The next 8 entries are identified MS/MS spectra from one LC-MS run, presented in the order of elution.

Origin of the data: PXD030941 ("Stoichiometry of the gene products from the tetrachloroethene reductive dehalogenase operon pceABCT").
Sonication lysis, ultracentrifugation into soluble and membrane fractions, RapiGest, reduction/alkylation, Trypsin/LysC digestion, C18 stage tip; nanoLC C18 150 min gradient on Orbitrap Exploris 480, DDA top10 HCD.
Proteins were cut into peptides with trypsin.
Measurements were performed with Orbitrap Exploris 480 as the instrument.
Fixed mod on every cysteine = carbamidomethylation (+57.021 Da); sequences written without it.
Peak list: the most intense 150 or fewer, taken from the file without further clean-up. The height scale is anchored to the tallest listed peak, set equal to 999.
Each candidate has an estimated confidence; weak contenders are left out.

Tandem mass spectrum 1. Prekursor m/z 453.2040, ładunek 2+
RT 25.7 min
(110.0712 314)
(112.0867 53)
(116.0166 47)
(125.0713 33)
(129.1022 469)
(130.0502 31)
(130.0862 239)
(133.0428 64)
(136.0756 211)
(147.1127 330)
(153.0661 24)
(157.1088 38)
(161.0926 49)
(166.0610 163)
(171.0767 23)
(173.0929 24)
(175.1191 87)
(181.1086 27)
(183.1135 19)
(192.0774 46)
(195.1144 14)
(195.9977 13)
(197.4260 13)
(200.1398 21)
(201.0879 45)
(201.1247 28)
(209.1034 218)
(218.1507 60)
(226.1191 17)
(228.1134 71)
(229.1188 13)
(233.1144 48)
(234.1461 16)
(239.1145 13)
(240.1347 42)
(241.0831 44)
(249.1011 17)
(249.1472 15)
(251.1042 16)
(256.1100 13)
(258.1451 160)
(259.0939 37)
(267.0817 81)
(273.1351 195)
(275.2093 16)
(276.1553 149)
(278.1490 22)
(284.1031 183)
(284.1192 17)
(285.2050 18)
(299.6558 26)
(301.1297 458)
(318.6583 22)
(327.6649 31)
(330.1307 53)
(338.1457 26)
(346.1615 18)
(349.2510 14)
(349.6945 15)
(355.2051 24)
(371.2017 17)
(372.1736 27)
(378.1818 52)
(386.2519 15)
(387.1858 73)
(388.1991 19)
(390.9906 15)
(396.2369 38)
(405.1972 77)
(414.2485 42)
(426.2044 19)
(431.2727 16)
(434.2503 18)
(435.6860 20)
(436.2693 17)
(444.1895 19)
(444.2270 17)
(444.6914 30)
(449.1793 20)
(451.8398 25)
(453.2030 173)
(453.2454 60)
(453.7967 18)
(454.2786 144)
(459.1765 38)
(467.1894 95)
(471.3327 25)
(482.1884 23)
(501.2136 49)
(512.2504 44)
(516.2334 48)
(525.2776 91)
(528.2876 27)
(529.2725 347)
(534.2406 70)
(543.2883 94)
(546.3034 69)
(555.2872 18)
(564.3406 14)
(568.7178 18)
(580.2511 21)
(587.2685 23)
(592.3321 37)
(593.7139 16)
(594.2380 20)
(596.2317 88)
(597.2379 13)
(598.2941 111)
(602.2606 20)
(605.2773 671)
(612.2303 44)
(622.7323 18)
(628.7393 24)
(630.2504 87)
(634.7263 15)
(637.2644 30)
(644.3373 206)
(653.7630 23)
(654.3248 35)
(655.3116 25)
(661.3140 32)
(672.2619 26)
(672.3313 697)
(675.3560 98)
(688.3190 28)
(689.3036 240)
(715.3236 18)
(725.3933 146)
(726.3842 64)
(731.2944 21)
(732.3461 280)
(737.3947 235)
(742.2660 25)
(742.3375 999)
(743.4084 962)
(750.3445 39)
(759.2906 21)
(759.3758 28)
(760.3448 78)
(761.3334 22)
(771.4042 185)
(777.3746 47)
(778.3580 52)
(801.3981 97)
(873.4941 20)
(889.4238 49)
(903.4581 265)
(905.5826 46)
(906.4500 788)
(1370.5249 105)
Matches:
- YHAEEEK: high, 99%
Chemical formula: C39H56N10O15 | Calculated mass: 904.3927 Da | Mass error: +0.9 ppm | Bond coverage: 6 of 6 | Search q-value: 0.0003 | Residues whose order the peaks leave open: none
Interpreted peaks: 147.11 -> y1 +K, 276.16 -> y2 +E, 405.20 -> y3 +E, 534.24 -> y4 +E, 605.28 -> y5 +A, 742.34 -> y6 +H, 301.13 -> b2 +YH, 501.21 -> b4 +AE, 630.25 -> b5 +E, 759.29 -> b6 +E, 129.10 -> y1-18, 130.09 -> y1-17, 258.15 -> y2-18, 387.19 -> y3-18, 516.23 -> y4-18, 587.27 -> y5-18, 273.14 -> a2, 602.26 -> a5, 731.29 -> a6, 444.69 -> precursor-17^2+, 453.20 -> precursor^2+, 330.13 -> int(AEE), 338.15 -> int(HAE), 467.19 -> int(HAEE), 110.07 -> Imm-H, 136.08 -> Imm-Y

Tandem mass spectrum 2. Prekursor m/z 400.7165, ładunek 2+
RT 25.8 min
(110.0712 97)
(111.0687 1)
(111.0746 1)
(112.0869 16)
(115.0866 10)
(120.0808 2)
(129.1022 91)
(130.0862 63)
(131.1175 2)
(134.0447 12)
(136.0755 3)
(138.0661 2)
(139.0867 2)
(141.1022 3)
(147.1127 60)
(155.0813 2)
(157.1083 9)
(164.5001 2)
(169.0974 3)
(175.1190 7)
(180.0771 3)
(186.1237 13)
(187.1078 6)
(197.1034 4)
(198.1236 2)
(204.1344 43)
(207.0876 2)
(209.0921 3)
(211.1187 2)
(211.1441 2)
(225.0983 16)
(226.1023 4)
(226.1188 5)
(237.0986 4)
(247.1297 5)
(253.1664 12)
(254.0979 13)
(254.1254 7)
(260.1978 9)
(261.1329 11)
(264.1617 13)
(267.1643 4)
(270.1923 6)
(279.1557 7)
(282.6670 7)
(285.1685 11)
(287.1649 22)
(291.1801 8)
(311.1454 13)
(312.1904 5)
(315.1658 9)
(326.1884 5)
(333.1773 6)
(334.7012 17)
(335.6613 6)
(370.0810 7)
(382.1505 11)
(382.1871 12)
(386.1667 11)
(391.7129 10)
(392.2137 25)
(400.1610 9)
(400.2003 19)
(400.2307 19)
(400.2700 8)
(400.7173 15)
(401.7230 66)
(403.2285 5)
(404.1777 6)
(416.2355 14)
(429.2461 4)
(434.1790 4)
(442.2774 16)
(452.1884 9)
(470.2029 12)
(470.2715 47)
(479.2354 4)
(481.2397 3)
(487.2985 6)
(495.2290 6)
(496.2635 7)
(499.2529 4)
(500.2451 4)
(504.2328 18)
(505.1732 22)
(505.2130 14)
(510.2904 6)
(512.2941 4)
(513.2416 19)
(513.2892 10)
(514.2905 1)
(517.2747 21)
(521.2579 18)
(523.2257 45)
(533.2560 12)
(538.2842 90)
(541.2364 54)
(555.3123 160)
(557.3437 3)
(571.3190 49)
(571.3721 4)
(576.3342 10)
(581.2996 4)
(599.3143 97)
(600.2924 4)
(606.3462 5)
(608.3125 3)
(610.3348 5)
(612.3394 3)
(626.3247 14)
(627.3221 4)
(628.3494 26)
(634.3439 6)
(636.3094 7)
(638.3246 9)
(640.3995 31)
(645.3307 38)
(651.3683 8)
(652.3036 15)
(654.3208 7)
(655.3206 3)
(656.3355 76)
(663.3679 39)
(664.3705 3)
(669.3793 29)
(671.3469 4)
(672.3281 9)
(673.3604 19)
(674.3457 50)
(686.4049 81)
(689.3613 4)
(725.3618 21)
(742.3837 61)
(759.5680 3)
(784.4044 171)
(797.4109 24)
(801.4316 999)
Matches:
- HSGTSAIK: fairly high, 90%
Chemical formula: C33H57N11O12 | Calculated mass: 799.4188 Da | Mass error: -0.5 ppm | Bond coverage: 5 of 7 | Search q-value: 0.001 | Residues whose order the peaks leave open: G3-S5
Interpreted peaks: 147.11 -> y1 +K, 260.20 -> y2 +I, 576.33 -> y6, 663.37 -> y7 +S, 225.10 -> b2 +HS, 470.20 -> b5 +GTS, 541.24 -> b6 +A, 654.32 -> b7 +I, 129.10 -> y1-18, 130.09 -> y1-17, 207.09 -> b2-18, 452.19 -> b5-18, 523.23 -> b6-18, 636.31 -> b7-18, 197.10 -> a2, 254.13 -> a3, 513.24 -> a6, 626.32 -> a7, 391.71 -> precursor-18^2+, 400.72 -> precursor^2+, 110.07 -> Imm-H, 111.07 -> Imm-H isotope, 226.10 -> b2 isotope, 627.32 -> a7 isotope, 655.32 -> b7 isotope, 664.37 -> y7 isotope

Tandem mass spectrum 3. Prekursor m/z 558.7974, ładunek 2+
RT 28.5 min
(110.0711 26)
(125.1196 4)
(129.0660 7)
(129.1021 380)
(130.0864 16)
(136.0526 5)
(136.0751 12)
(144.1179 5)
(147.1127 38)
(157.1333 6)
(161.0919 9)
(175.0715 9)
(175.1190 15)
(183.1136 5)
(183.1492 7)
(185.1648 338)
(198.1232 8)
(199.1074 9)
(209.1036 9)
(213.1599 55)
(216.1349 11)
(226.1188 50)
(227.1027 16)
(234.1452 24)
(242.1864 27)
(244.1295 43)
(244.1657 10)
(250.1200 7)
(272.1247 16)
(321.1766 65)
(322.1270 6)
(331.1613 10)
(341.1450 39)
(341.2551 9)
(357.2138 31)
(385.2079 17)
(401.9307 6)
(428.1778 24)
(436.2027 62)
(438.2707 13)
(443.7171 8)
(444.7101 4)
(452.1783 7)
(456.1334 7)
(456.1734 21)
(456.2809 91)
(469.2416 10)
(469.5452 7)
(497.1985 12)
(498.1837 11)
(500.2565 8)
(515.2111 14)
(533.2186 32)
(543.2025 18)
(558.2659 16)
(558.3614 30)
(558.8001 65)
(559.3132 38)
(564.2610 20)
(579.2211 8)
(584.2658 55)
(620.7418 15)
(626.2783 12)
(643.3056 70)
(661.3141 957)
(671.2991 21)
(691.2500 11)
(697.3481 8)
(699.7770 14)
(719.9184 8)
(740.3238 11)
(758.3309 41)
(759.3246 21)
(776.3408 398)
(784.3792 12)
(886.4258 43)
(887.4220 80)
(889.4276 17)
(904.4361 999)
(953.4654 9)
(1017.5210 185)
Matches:
- VIKDPQDSSK: high, 99%
Chemical formula: C47H81N13O18 | Calculated mass: 1115.5823 Da | Mass error: -1.8 ppm | Bond coverage: 9 of 9 | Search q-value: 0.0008 | Residues whose order the peaks leave open: none
Interpreted peaks: 147.11 -> y1 +K, 234.15 -> y2 +S, 321.18 -> y3 +S, 436.20 -> y4 +D, 564.26 -> y5 +Q, 661.31 -> y6 +P, 331.16 -> y6^2+, 776.34 -> y7 +D, 904.44 -> y8 +K, 1017.52 -> y9 +I, 213.16 -> b2 +VI, 341.26 -> b3 +K, 456.28 -> b4 +D, 129.10 -> y1-18, 130.09 -> y1-17, 216.13 -> y2-18, 643.31 -> y6-18, 758.33 -> y7-18, 886.43 -> y8-18, 443.72 -> y8-18^2+, 500.26 -> y9-18^2+, 438.27 -> b4-18, 953.47 -> b9-17, 185.16 -> a2, 558.80 -> precursor^2+, 175.07 -> int(SS), 198.12 -> int(PQ-28), 226.12 -> int(PQ), 242.19 -> int(IK), 244.13 -> int(KD), 341.15 -> int(DPQ), 357.21 -> int(IKD), 428.18 -> int(PQDS), 456.17 -> int(DPQD), 469.24 -> int(KDPQ), 515.21 -> int(PQDSS)

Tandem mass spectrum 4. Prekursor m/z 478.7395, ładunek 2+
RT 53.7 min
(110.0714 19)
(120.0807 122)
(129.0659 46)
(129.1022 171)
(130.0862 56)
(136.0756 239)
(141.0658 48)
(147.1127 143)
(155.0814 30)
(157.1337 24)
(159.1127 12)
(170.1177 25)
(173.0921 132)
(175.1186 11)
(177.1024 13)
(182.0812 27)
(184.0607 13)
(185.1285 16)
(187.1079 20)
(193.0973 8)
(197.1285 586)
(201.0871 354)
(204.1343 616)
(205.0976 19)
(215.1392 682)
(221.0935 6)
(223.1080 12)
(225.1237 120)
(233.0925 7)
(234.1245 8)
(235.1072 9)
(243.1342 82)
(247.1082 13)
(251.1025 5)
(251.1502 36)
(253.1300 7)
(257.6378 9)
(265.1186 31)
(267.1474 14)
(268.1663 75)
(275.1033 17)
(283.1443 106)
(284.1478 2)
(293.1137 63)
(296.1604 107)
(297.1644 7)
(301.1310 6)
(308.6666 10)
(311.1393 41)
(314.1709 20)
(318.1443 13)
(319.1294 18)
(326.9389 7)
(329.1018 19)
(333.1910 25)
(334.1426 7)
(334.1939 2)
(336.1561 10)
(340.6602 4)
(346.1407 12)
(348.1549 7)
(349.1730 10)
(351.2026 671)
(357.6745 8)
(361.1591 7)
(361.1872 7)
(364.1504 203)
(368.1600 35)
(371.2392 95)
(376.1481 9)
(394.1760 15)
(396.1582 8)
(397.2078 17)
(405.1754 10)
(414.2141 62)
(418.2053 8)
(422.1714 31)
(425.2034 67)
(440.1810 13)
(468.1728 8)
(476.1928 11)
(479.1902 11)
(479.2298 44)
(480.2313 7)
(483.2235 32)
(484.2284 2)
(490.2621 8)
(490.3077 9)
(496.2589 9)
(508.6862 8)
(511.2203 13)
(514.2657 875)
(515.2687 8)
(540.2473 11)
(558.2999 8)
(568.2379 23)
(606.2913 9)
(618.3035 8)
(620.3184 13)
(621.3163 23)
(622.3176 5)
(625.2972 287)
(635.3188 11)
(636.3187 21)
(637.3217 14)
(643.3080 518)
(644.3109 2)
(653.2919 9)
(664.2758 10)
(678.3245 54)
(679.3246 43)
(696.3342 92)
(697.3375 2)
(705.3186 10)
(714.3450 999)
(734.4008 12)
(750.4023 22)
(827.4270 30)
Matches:
- ELAEYFGK: high, 99%
Chemical formula: C45H65N9O14 | Calculated mass: 955.4651 Da | Mass error: -0.7 ppm | Bond coverage: 7 of 7 | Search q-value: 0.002 | Residues whose order the peaks leave open: none
Interpreted peaks: 147.11 -> y1 +K, 204.13 -> y2 +G, 351.20 -> y3 +F, 514.27 -> y4 +Y, 257.64 -> y4^2+, 643.31 -> y5 +E, 714.35 -> y6 +A, 357.67 -> y6^2+, 827.43 -> y7 +L, 414.21 -> y7^2+, 243.13 -> b2 +EL, 314.17 -> b3 +A, 129.10 -> y1-18, 130.09 -> y1-17, 187.11 -> y2-17, 333.19 -> y3-18, 496.26 -> y4-18, 625.30 -> y5-18, 696.33 -> y6-18, 225.12 -> b2-18, 296.16 -> b3-18, 425.20 -> b4-18, 215.14 -> a2, 157.13 -> int(LA-28), 173.09 -> int(AE-28), 177.10 -> int(FG-28), 185.13 -> int(LA), 201.09 -> int(AE), 205.10 -> int(FG), 265.12 -> int(EY-28), 275.10 -> int(EY-18), 283.14 -> int(YF-28), 293.11 -> int(EY), 311.14 -> int(YF), 346.14 -> int(AEY-18), 364.15 -> int(AEY), 368.16 -> int(YFG), 422.17 -> int(EYF-18), 440.18 -> int(EYF), 511.22 -> int(AEYF), 120.08 -> Imm-F, 136.08 -> Imm-Y, 284.15 -> int(YF-28) isotope, 297.16 -> b3-18 isotope, 334.19 -> y3-18 isotope, 515.27 -> y4 isotope, 644.31 -> y5 isotope, 697.34 -> y6-18 isotope

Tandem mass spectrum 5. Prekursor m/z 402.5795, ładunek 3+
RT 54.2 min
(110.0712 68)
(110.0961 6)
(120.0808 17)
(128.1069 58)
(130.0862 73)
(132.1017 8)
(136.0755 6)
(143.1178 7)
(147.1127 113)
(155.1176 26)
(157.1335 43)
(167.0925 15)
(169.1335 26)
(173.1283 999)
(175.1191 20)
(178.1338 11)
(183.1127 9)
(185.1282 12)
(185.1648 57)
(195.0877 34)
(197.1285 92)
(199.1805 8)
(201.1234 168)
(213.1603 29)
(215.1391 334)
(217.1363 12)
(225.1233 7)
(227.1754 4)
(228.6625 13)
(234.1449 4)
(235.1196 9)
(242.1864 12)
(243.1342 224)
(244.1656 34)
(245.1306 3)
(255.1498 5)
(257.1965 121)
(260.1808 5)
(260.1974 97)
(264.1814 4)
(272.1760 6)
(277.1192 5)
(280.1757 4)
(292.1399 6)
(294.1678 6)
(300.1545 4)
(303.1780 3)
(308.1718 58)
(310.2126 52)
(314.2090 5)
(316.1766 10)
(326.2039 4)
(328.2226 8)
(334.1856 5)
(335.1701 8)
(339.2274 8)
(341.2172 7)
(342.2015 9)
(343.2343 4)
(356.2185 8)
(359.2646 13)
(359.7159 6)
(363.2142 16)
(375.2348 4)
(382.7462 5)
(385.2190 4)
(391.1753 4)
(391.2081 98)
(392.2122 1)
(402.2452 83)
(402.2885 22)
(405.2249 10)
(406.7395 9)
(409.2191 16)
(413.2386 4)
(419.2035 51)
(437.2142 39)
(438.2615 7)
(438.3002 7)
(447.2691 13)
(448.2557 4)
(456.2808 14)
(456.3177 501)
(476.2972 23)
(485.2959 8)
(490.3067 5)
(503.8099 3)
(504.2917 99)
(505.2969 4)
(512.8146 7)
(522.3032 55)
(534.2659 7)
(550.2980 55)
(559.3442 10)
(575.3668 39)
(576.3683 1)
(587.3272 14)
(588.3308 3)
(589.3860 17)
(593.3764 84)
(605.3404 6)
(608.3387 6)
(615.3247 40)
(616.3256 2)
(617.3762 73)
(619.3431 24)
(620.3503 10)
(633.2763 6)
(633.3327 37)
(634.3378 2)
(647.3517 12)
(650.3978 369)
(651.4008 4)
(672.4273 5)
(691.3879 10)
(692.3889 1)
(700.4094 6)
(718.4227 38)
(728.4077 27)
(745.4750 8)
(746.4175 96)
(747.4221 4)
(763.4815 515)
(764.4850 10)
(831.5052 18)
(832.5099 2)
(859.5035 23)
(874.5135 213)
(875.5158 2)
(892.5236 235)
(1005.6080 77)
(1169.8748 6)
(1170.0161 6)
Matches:
- TVLEIGHPVIK: high, 99%
Chemical formula: C56H96N14O15 | Calculated mass: 1204.7180 Da | Mass error: -1.1 ppm | Bond coverage: 9 of 10 | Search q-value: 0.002 | Residues whose order the peaks leave open: T1-V2
Interpreted peaks: 147.11 -> y1 +K, 260.20 -> y2 +I, 359.26 -> y3 +V, 456.32 -> y4 +P, 228.66 -> y4^2+, 593.38 -> y5 +H, 650.40 -> y6 +G, 763.48 -> y7 +I, 892.52 -> y8 +E, 1005.61 -> y9 +L, 201.12 -> b2 +TV, 314.21 -> b3 +L, 130.09 -> y1-17, 242.19 -> y2-18, 874.51 -> y8-18, 183.11 -> b2-18, 173.13 -> a2, 167.09 -> int(GH-28), 169.13 -> int(PV-28), 185.16 -> int(VL-28), 195.09 -> int(GH), 197.13 -> int(PV), 213.16 -> int(VL), 215.14 -> int(LE-28), 225.12 -> int(LE-18), 235.12 -> int(HP), 243.13 -> int(LE), 292.14 -> int(GHP), 300.15 -> int(EIG), 308.17 -> int(IGH), 310.21 -> int(PVI), 334.19 -> int(HPV), 342.20 -> int(VLE), 356.22 -> int(LEI), 391.21 -> int(GHPV), 405.22 -> int(IGHP), 413.24 -> int(LEIG), 437.21 -> int(EIGH), 447.27 -> int(HPVI), 110.07 -> Imm-H, 392.21 -> int(GHPV) isotope, 651.40 -> y6 isotope, 764.49 -> y7 isotope, 875.52 -> y8-18 isotope

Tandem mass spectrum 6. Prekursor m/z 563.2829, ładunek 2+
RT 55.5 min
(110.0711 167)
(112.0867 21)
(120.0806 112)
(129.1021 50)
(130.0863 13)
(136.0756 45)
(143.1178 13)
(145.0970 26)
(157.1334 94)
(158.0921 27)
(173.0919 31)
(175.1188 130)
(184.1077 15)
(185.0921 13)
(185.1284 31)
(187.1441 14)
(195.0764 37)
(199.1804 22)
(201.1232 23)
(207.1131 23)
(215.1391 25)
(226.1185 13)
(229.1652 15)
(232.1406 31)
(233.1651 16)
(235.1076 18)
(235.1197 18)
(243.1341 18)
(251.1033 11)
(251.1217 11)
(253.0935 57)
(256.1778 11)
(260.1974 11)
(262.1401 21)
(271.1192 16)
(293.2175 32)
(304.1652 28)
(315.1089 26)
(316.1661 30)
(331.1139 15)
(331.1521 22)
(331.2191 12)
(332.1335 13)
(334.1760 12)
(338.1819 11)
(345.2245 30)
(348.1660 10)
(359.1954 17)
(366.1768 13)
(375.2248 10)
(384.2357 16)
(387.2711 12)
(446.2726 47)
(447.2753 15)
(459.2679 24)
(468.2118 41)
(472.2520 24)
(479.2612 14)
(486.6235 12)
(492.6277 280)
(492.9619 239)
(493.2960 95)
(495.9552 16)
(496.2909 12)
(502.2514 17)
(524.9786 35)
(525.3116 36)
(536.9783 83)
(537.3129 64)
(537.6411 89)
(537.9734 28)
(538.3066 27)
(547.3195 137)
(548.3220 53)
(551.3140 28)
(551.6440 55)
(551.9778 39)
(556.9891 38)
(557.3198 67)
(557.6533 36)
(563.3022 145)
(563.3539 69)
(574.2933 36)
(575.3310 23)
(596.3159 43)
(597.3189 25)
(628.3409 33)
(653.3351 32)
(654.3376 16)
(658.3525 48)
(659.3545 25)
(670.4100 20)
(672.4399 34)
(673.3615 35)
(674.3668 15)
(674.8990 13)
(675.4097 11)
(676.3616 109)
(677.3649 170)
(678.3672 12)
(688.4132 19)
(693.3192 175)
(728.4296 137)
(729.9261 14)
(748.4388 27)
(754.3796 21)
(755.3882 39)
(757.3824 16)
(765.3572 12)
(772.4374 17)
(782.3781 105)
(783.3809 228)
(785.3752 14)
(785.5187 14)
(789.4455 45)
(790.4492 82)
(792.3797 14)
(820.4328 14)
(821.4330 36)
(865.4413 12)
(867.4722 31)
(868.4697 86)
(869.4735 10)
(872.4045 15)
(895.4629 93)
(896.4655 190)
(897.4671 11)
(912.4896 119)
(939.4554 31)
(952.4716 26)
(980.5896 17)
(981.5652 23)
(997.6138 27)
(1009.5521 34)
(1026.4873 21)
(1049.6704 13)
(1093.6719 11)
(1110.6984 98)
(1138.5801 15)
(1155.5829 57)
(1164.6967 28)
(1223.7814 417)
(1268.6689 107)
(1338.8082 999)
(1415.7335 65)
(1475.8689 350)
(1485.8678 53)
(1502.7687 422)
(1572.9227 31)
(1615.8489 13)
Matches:
- VSFVPEEYR: fairly high, 90%
Chemical formula: C52H76N12O16 | Calculated mass: 1124.5502 Da | Mass error: +0.9 ppm | Bond coverage: 6 of 8 | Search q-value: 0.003 | Residues whose order the peaks leave open: P5-E7
Interpreted peaks: 175.12 -> y1 +R, 338.18 -> y2 +Y, 693.32 -> y5 +PEE, 792.38 -> y6 +V, 939.46 -> y7 +F, 1026.49 -> y8 +S, 334.18 -> b3 +VSF, 158.09 -> y1-17, 316.17 -> b3-18, 112.09 -> Imm-R-17, 120.08 -> Imm-F, 136.08 -> Imm-Y

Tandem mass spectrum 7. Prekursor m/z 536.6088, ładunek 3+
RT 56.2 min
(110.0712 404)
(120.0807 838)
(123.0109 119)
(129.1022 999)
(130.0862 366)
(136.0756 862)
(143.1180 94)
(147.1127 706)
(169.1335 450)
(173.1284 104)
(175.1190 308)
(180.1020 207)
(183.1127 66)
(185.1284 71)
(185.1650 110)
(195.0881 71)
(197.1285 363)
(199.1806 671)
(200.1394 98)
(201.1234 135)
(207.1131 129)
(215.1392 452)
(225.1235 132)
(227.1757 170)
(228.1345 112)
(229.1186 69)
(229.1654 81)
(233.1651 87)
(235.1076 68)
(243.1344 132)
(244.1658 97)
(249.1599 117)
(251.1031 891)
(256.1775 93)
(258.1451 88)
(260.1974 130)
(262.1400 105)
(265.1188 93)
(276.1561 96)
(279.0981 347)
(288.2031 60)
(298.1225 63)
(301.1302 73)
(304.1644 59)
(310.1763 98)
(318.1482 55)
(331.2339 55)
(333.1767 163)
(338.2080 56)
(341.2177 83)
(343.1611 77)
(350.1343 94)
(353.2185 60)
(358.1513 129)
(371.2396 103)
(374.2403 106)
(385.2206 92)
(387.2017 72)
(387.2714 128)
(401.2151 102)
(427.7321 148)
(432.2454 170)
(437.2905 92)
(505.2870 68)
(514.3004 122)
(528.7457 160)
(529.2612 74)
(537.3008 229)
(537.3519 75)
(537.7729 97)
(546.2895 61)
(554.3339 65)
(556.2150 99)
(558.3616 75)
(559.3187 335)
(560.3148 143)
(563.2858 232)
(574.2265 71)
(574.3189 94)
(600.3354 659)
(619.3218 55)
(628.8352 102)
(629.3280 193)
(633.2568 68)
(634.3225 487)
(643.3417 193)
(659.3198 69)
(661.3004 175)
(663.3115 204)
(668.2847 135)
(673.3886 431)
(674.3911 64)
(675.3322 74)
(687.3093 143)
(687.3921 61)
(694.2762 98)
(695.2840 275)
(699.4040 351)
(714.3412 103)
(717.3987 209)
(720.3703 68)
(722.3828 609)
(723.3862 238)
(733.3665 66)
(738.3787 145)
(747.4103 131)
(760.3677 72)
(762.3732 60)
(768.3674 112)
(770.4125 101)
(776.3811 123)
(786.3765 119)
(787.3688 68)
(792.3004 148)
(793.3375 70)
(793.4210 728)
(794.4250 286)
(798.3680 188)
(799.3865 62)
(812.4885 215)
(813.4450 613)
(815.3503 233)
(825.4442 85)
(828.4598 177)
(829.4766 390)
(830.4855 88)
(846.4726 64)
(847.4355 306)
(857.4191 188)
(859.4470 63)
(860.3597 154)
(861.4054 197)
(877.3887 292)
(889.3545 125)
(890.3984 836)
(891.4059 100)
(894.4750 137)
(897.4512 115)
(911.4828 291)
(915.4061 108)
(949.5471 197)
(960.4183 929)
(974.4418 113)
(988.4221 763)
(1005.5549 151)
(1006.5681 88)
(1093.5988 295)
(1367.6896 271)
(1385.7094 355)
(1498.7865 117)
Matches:
- GKPTNSEFIAMVADK: high, 99%
Chemical formula: C70H114N18O23S | Calculated mass: 1606.8025 Da | Mass error: +1.3 ppm | Bond coverage: 8 of 14 | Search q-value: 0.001 | Residues whose order the peaks leave open: G1-E7
Interpreted peaks: 147.11 -> y1 +K, 262.14 -> y2 +D, 333.18 -> y3 +A, 432.25 -> y4 +V, 563.29 -> y5 +M, 634.32 -> y6 +A, 747.41 -> y7 +I, 894.48 -> y8 +F, 714.34 -> b7, 861.41 -> b8 +F, 129.10 -> y1-18, 130.09 -> y1-17, 120.08 -> Imm-F

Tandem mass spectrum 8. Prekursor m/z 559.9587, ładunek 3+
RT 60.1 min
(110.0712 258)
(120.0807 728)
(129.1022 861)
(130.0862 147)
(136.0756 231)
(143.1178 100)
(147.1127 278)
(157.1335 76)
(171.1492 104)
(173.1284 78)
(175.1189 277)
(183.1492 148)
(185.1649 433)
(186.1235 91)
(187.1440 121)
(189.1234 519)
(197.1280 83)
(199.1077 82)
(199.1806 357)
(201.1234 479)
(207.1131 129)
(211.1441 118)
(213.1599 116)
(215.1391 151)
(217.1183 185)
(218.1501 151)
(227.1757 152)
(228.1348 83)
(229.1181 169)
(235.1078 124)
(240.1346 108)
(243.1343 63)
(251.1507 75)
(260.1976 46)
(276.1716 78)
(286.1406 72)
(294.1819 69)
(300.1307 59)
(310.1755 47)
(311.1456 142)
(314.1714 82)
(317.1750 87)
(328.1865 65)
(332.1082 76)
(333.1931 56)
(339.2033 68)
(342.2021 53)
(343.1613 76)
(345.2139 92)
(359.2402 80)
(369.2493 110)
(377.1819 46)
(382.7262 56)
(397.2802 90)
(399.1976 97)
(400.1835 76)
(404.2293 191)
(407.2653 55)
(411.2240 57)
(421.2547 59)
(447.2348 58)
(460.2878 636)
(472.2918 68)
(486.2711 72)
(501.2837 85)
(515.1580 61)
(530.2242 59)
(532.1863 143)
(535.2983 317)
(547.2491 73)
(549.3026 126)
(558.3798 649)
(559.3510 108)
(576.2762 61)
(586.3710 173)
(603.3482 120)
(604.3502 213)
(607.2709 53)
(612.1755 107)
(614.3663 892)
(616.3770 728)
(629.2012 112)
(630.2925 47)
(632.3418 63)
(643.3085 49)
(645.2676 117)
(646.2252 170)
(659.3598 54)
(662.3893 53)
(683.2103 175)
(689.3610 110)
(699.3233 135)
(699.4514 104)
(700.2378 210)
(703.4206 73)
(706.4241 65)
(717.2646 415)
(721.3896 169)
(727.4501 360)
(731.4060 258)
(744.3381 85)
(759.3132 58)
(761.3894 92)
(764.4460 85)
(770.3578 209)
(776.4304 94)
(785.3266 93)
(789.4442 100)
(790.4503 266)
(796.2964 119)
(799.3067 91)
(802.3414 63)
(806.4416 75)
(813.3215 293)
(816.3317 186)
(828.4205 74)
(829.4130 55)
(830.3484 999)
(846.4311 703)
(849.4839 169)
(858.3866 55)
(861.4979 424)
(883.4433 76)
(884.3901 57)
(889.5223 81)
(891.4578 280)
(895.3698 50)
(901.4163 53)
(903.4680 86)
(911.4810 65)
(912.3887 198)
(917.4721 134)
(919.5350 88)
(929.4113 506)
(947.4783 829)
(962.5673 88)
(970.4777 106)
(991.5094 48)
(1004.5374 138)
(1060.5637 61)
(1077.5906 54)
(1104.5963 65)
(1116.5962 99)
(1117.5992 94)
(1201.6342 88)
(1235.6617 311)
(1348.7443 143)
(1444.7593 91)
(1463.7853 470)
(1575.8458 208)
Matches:
- HLGINPEEVLEHYK: fairly high, 90%
Chemical formula: C76H116N20O23 | Calculated mass: 1676.8522 Da | Mass error: +1.2 ppm | Bond coverage: 9 of 13 | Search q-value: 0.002 | Residues whose order the peaks leave open: H1-L2, G3-I4, P6-E7, E8-V9
Interpreted peaks: 147.11 -> y1 +K, 310.18 -> y2 +Y, 447.23 -> y3 +H, 576.28 -> y4 +E, 689.36 -> y5 +L, 917.47 -> y7 +EV, 251.15 -> b2 +HL, 421.25 -> b4 +GI, 535.30 -> b5 +N, 761.39 -> b7 +PE, 129.10 -> y1-18, 130.09 -> y1-17, 110.07 -> Imm-H, 136.08 -> Imm-Y